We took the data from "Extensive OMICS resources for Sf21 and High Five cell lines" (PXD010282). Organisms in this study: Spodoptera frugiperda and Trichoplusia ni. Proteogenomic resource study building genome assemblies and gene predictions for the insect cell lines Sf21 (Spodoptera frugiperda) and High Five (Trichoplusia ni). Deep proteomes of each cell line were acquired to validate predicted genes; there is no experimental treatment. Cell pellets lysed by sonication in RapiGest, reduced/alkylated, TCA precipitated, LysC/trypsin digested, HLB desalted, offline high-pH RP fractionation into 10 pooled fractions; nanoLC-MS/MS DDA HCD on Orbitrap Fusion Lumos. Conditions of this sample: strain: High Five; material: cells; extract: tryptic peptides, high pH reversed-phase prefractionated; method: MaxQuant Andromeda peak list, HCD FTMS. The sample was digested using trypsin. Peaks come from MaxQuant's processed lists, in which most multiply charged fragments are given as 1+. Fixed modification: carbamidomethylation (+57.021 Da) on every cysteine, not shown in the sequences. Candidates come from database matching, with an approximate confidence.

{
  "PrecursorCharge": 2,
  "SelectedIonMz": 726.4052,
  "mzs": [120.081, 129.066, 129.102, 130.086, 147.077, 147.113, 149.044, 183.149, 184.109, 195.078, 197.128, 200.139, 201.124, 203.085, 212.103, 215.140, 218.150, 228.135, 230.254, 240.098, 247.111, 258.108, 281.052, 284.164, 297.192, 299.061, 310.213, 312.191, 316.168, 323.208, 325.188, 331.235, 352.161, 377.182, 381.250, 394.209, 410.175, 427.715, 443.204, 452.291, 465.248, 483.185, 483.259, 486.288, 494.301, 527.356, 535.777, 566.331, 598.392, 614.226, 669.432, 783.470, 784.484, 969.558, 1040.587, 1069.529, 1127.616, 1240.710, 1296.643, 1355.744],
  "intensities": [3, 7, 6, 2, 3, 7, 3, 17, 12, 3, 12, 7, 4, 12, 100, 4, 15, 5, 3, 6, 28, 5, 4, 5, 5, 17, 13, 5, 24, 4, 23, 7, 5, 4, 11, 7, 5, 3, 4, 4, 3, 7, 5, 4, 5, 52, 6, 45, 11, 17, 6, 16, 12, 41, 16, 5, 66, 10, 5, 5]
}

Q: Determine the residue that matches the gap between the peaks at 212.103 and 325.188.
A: With a residue mass of 113.084, leucine or isoleucine (L/I) matches the gap of 113.085.

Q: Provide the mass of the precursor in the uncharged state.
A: Computed: 1450.796 Da. Method: (m/z − 1.00728) × 2.

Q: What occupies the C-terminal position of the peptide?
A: K, that is, lysine.

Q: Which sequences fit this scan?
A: PNISAWNAAPVIAK
Estimated probability: 99%
Next best: none

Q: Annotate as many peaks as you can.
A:
212.103	b2
1127.616	y11
527.356	y5
969.558	y9
325.188	b3
783.470	y8
1040.587	y10
218.150	y2
310.213	internal PVI
184.109	a2
197.128	internal PV
381.250	internal APVI
598.392	y6
1240.710	y12
200.139	y2-H2O
331.235	y3
394.209	b4-H2O
147.113	y1
669.432	y7
129.102	y1-H2O
483.259	b5
228.135	internal NI
297.192	a3
443.204	internal AWNA
201.124	y2-NH3
465.248	b5-H2O
195.078	b2-NH3
130.086	y1-NH3

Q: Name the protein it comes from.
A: Exosome complex component 10 homolog (LOC113502926, A0A7E5WIJ7, Trichoplusia ni), residues 128 to 141.

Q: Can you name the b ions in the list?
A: b2, b3 and b5.